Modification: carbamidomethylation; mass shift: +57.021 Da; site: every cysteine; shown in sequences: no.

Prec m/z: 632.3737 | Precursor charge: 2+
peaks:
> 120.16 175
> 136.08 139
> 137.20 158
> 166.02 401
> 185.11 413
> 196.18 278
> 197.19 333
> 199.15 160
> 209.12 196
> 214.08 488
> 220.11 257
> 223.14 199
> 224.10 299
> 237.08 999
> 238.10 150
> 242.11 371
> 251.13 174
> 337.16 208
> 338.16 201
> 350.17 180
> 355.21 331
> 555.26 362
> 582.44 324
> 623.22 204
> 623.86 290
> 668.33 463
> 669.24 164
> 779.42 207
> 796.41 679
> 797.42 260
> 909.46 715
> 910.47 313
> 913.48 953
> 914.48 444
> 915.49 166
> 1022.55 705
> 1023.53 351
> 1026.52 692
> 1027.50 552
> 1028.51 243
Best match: QLLLQLNQQR[+10.0083], near certain, 99%
Mods: a heavy SILAC label on R10 | Chemical formula: C48[13C]6H96N14[15N]4O16 | Theoretical neutral mass: 1262.7334 Da | Precursor mass error: -0.5 ppm | Taxon: Homo sapiens | Observed mass: 1262.733 Da
Fragment ions: 185.11 y1, 214.08 a2, 224.10 b2-H2O, 242.11 b2, 337.16 b3-H2O, 355.21 b3, 555.26 y4, 623.22 parent-H2O^2, 668.33 y5, 669.24 y5 M+1, 779.42 y6-NH3, 796.41 y6, 797.42 y6 M+1, 909.46 y7, 910.47 y7 M+1, 1022.55 y8, 1023.53 y8 M+1

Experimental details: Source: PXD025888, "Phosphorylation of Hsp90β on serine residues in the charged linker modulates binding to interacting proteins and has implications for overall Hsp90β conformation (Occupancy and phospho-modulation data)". Source species: Homo sapiens. The spectra were recorded on Orbitrap Fusion. Fragment masses are of low resolution, good to about 0.5 m/z.